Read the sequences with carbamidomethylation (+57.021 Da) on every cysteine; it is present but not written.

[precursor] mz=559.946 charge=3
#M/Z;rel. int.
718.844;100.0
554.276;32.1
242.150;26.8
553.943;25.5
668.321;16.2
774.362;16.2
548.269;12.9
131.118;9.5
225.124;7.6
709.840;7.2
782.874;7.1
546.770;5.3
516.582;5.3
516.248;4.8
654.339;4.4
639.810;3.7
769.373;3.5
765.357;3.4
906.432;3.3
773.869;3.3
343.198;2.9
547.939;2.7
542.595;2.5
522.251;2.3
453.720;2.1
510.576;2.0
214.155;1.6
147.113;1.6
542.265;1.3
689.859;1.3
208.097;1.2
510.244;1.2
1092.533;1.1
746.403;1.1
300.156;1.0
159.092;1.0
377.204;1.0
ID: LQTGWSVHTYQTEK
Chance of being right: 99%
Theoretical neutral mass: 1676.8158 Da
Precursor neutral mass: 1676.816 Da
Order not fixed by the main ion series: S6-V7, Y10-Q11, T12-E13
Interpreted peaks: y1 (147.113), y3 (377.204), y5 (668.321), y6 (769.373), y7 (906.432), y7 2+ (453.720), y9 (1092.533), y9 2+ (546.770), y10 2+ (639.810), y12 2+ (718.844), y13 2+ (782.874), y13 3+ (522.251), b2 (242.150), b3 (343.198), y12-H2O 2+ (709.840), y13-H2O 2+ (773.869), y13-NH3 2+ (774.362), b2-NH3 (225.124), a2 (214.155), p-H2O 3+ (553.943), p-NH3 3+ (554.276), int. WSVH (510.244), immonium W (159.092)

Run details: Fragmentation = HCD. Material: synthetic peptides.